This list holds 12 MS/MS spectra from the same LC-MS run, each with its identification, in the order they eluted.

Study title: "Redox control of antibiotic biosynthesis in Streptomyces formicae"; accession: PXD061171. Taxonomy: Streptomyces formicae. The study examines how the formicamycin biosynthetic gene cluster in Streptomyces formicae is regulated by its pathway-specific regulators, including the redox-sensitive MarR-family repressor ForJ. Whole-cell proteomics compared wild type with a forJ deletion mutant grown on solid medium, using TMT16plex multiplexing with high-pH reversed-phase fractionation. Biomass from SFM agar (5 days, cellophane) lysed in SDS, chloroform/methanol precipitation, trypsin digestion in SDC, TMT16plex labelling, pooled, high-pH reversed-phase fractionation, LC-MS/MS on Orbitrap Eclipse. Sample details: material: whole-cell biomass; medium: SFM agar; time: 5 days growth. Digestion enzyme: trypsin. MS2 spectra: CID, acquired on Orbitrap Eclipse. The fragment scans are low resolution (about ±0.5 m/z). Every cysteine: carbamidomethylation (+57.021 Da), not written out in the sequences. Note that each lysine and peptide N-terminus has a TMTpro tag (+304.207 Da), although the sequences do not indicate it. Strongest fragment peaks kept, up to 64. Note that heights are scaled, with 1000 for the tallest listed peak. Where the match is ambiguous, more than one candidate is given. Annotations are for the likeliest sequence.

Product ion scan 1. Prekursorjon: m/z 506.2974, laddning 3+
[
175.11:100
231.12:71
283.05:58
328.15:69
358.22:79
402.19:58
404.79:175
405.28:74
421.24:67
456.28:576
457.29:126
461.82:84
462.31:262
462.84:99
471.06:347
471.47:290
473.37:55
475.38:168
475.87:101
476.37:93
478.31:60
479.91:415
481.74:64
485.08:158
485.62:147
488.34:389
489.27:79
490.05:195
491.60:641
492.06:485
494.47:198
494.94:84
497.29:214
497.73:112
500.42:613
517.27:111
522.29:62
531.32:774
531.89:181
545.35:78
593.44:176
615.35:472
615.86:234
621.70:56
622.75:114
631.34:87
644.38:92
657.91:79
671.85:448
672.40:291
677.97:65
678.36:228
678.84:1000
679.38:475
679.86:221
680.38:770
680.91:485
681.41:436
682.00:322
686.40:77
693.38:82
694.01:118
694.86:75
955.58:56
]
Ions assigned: 175.11 -> y1 | 456.28 -> y4 | 686.40 -> y6 | 955.58 -> y9 | 478.31 -> y9++ | 231.12 -> b1++ | 531.32 -> b7++ | 615.35 -> b9++ | 671.85 -> b10++ | 545.35 -> b2-NH3 | 522.29 -> b7-H2O++ | 631.34 -> a3 | 500.42 -> parent-H2O+++ | 457.29 -> y4 isotope
Best candidate: RTPTATEPAIR - 0.95

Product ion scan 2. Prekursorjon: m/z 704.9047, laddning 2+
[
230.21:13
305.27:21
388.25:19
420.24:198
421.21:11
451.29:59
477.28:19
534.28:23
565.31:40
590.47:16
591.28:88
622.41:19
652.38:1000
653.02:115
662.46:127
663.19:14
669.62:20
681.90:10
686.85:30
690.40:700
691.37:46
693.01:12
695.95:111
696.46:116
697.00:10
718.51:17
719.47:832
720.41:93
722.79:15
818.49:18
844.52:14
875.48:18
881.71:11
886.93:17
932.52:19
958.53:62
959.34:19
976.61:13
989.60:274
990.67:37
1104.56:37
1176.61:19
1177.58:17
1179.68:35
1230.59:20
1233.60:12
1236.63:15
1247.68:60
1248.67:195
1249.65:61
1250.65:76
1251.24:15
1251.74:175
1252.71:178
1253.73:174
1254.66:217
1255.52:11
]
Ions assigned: 451.29 -> y1 | 565.31 -> y2 | 622.41 -> y3 | 719.47 -> y4 | 989.60 -> y8 | 420.24 -> b1 | 534.28 -> b3 | 591.28 -> b4 | 690.40 -> b5 | 958.53 -> b8 | 662.46 -> a5 | 695.95 -> parent-H2O++ | 421.21 -> b1 isotope | 691.37 -> b5 isotope | 720.41 -> y4 isotope | 959.34 -> b8 isotope | 990.67 -> y8 isotope
Best candidate: DGGGVPGNK - 0.99

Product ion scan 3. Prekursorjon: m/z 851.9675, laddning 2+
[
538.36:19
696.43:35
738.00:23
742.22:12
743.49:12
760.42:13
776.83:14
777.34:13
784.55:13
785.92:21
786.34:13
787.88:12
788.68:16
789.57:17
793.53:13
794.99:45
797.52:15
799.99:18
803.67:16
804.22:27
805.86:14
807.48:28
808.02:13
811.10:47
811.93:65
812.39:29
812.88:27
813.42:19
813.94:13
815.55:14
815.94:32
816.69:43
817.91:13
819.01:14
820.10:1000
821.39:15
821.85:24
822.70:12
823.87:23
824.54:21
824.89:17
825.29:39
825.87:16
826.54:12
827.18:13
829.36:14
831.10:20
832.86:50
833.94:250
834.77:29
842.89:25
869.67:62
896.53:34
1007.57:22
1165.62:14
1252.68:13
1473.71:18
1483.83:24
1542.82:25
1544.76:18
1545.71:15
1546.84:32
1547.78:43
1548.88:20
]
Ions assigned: 696.43 -> y4 | 825.29 -> y5 | 896.53 -> y6 | 1007.57 -> b7 | 842.89 -> parent-H2O++
Best candidate: AGM(ox)QVAESASK - 0.90

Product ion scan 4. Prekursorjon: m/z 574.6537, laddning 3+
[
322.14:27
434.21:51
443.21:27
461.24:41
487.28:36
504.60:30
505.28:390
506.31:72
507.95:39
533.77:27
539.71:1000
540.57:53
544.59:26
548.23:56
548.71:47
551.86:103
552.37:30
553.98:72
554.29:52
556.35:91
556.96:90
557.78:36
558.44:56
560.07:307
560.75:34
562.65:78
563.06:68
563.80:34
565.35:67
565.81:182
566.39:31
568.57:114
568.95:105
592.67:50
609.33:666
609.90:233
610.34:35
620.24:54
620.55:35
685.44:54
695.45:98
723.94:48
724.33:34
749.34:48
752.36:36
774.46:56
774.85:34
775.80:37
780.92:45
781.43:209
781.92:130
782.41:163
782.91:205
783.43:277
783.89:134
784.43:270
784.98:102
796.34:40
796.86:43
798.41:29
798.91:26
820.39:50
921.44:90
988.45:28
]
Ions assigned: 434.21 -> y4 | 505.28 -> y5 | 620.24 -> y6 | 749.34 -> y7 | 820.39 -> y8 | 921.44 -> y9 | 551.86 -> b7++ | 609.33 -> b8++ | 695.45 -> b10++ | 723.94 -> b11++ | 774.46 -> b12++ | 565.81 -> y11-H2O++ | 556.35 -> b2-H2O | 685.44 -> b3-NH3 | 783.43 -> b4-H2O | 568.95 -> parent-H2O+++ | 506.31 -> y5 isotope
Best candidate: RLQVTAEDATGTR - 0.99

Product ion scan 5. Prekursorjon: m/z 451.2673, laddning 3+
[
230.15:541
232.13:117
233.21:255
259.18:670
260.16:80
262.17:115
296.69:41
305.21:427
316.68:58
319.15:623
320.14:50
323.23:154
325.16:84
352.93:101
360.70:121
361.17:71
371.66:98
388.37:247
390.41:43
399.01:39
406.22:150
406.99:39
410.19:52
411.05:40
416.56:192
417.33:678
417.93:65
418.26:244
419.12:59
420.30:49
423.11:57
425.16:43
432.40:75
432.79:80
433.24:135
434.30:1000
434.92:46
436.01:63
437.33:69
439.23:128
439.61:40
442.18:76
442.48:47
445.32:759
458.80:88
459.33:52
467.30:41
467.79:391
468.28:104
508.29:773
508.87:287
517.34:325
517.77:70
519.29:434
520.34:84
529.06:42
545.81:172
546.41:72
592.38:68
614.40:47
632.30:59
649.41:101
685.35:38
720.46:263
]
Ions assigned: 262.17 -> y2 | 319.15 -> y3 | 418.26 -> y4 | 519.29 -> y5 | 632.30 -> y6 | 316.68 -> y6++ | 437.33 -> y9++ | 592.38 -> b3 | 649.41 -> b4 | 720.46 -> b5 | 360.70 -> b5++ | 417.33 -> b6++ | 467.79 -> b7++ | 517.34 -> b8++ | 545.81 -> b9++ | 614.40 -> y6-H2O | 458.80 -> b7-H2O++ | 508.29 -> b8-H2O++ | 445.32 -> parent-H2O+++ | 419.12 -> y4 isotope | 520.34 -> y5 isotope
Best candidate: SSLGALTVGSR - 0.99

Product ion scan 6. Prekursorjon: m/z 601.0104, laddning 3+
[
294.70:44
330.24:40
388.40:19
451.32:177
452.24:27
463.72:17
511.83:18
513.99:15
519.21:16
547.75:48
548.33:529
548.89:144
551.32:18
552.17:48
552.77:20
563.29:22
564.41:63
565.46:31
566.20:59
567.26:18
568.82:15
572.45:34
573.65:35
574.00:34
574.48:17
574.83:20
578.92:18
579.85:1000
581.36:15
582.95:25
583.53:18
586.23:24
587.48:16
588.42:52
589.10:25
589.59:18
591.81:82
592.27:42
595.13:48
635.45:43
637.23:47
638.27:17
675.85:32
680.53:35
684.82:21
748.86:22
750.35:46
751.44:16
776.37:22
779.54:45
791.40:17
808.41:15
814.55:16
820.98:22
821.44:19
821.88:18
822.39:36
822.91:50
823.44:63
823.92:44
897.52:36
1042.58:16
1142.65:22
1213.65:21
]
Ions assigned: 451.32 -> y1 | 588.42 -> y2 | 294.70 -> y2++ | 330.24 -> y3++ | 680.53 -> b3 | 779.54 -> b4 | 1142.65 -> b7 | 1213.65 -> b8 | 675.85 -> b9++ | 452.24 -> y1 isotope
Best candidate: YLVVM(ox)TDAHK - 0.90

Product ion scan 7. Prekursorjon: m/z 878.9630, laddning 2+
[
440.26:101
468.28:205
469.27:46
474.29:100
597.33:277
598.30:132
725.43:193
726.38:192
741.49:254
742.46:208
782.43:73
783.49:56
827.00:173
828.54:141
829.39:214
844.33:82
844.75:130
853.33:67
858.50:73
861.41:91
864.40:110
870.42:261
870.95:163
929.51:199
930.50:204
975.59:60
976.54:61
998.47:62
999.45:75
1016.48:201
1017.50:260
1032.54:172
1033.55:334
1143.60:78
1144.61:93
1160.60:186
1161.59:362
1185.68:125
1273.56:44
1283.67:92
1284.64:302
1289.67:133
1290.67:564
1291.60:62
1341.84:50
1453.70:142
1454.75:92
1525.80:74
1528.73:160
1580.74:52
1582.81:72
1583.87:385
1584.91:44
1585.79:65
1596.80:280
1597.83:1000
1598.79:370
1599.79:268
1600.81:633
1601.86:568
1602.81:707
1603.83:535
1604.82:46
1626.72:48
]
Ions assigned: 474.29 -> y4 | 741.49 -> y7 | 828.54 -> y8 | 975.59 -> y9 | 1032.54 -> y10 | 1160.60 -> y11 | 1289.67 -> y12 | 468.28 -> b1 | 597.33 -> b2 | 725.43 -> b3 | 782.43 -> b4 | 929.51 -> b5 | 1016.48 -> b6 | 1283.67 -> b9 | 1453.70 -> b11 | 1582.81 -> b12 | 1143.60 -> y11-NH3 | 998.47 -> b6-H2O | 999.45 -> b6-NH3 | 440.26 -> a1 | 870.95 -> parent-NH3++ | 469.27 -> b1 isotope | 598.30 -> b2 isotope | 1454.75 -> b11 isotope
Best candidate: YEQGFSPAVGLER - 0.99

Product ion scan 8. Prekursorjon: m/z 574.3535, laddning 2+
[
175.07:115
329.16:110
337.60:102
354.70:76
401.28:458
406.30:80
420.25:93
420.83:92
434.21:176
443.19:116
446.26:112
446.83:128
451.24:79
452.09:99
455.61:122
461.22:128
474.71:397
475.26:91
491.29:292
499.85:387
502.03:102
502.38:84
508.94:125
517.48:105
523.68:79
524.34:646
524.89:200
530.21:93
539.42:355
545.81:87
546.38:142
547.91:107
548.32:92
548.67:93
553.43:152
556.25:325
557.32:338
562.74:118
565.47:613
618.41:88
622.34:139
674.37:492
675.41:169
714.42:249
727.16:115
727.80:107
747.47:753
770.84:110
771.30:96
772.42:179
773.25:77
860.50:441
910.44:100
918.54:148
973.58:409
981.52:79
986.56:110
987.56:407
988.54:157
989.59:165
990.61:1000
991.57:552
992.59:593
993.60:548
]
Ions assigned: 175.07 -> y1 | 401.28 -> y3 | 530.21 -> y4 | 714.42 -> y6 | 434.21 -> b1 | 618.41 -> b3 | 747.47 -> b4 | 860.50 -> b5 | 973.58 -> b6 | 406.30 -> a1 | 565.47 -> parent-H2O++
Best candidate: EALEIIR - 0.90

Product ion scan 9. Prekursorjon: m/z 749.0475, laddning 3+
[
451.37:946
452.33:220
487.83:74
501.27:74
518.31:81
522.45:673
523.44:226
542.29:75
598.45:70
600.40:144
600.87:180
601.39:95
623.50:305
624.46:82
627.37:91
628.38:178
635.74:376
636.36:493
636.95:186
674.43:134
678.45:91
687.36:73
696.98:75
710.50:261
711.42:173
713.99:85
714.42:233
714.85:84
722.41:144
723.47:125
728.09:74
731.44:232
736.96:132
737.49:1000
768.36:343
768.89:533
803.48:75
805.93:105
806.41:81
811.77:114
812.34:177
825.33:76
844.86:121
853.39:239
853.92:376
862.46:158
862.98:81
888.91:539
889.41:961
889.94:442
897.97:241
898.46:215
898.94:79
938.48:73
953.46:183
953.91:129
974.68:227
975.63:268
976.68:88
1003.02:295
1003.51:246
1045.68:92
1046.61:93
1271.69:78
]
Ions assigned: 451.37 -> y1 | 522.45 -> y2 | 623.50 -> y3 | 710.50 -> y4 | 518.31 -> b2 | 722.41 -> b4 | 938.48 -> b6 | 768.36 -> b11++ | 812.34 -> b12++ | 862.46 -> b13++ | 897.97 -> b14++ | 501.27 -> b2-NH3 | 888.91 -> b14-H2O++ | 452.33 -> y1 isotope | 523.44 -> y2 isotope | 624.46 -> y3 isotope
Best candidate: NVGFSEGFDDYSTAK - 0.90

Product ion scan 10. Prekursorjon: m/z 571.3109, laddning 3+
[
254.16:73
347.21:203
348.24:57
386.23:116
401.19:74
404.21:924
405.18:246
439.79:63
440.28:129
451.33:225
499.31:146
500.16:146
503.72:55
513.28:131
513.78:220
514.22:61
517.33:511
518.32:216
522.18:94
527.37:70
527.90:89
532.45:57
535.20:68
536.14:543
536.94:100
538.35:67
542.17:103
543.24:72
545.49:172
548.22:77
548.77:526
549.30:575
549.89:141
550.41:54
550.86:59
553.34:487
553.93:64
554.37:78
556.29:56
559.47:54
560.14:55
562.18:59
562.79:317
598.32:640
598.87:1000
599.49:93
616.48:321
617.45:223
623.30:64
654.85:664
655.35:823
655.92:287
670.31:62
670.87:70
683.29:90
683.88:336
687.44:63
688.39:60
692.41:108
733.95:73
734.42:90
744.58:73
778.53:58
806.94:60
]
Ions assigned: 347.21 -> y3 | 404.21 -> y4 | 517.33 -> y5 | 616.48 -> y6 | 687.44 -> y7 | 513.28 -> b6++ | 548.77 -> b7++ | 598.32 -> b8++ | 655.35 -> b9++ | 683.29 -> b10++ | 733.95 -> b11++ | 386.23 -> y4-H2O | 499.31 -> y5-H2O | 405.18 -> y4 isotope | 518.32 -> y5 isotope
Best candidate: FDLSEEAVIGTAR - 0.90

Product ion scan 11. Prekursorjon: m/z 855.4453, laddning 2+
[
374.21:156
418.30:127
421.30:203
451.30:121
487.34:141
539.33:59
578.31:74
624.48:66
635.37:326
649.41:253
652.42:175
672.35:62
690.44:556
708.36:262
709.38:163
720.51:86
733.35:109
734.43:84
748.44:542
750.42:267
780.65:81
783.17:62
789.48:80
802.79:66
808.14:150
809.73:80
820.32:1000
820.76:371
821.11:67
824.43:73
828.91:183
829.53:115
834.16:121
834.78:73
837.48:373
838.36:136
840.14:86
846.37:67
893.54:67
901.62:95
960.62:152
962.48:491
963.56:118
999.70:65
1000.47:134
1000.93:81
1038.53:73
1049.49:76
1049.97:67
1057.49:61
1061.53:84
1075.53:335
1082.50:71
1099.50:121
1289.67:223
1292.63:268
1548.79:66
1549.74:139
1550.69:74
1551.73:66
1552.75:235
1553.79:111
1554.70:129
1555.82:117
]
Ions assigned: 421.30 -> y3 | 635.37 -> y5 | 750.42 -> y6 | 962.48 -> y8 | 1061.53 -> y9 | 1292.63 -> y11 | 418.30 -> b1 | 578.31 -> b2 | 649.41 -> b3 | 748.44 -> b4 | 960.62 -> b6 | 1075.53 -> b7 | 1289.67 -> b9 | 733.35 -> y6-NH3 | 1057.49 -> b7-H2O | 720.51 -> a4 | 963.56 -> y8 isotope
Best candidate: LCAVPDDVDVFR - 0.99

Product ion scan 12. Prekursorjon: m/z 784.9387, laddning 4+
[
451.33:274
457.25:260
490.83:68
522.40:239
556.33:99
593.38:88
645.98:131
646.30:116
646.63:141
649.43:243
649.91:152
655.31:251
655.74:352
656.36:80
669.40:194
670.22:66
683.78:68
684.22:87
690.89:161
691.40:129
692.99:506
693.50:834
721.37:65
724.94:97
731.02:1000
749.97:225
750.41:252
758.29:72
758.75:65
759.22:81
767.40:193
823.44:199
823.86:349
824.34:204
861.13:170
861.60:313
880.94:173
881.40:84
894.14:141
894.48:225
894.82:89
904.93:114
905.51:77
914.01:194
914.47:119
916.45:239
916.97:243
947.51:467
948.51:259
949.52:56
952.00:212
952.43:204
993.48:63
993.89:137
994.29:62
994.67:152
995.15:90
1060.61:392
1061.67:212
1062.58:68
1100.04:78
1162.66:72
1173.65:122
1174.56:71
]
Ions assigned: 457.25 -> y4 | 556.33 -> y5 | 669.40 -> y6 | 947.51 -> y8 | 1060.61 -> y9 | 1173.65 -> y10 | 758.29 -> y20+++ | 490.83 -> b4++ | 914.01 -> b12++ | 693.50 -> b14+++ | 731.02 -> b15+++ | 823.86 -> b17+++ | 767.40 -> y7-NH3 | 861.60 -> b11-H2O++ or b18+++ | 670.22 -> y6 isotope | 948.51 -> y8 isotope | 1061.67 -> y9 isotope | 1174.56 -> y10 isotope
Best candidate: AGKDEVTAPVYSHLIYDIVPGQR - 0.99